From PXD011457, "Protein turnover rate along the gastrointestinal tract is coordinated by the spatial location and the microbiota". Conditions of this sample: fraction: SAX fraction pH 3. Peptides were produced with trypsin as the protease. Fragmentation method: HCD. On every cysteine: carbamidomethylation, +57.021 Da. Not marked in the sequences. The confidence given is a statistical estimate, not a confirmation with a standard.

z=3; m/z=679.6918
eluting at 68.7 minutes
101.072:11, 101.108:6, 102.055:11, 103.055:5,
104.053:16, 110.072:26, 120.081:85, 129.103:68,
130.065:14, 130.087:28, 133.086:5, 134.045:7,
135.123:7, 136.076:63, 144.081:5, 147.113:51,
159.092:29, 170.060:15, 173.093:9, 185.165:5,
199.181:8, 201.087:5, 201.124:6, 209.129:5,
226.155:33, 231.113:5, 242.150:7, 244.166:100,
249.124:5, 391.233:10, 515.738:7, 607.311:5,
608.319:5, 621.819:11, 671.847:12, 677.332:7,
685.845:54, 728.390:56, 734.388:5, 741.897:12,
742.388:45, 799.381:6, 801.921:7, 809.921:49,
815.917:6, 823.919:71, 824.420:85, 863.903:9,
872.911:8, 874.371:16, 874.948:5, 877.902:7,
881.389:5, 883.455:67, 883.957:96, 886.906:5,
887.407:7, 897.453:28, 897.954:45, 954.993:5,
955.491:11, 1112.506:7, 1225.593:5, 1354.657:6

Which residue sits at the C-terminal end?
K = lysine.

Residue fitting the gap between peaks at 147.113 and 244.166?
The gap comes to 97.053. The residue that fits is proline (P), residue mass 97.053.

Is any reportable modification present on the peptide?
Modifications to report: none.

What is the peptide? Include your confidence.
ASWEERDRVIQIYFPK (confidence 0.98)

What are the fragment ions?
y2 = 244.17, b13++ iso1 = 824.42, immonium F = 120.08, b13++ = 823.92, y1-H2O = 129.10, immonium Y = 136.08, b11++ = 685.85, y1 = 147.11, b14++ iso1 = 897.95, b12++ = 742.39, y2-H2O = 226.16, immonium W = 159.09, y1-NH3 = 130.09, b14++ = 897.45, b7 = 874.37, immonium E = 102.06, immonium Q = 101.07, b10++ = 621.82, y3 = 391.23, b9-NH3 = 1112.51, int IQ = 242.15, b11-NH3++ = 677.33, b8++ = 515.74, immonium K = 101.11, b10-NH3 = 1225.59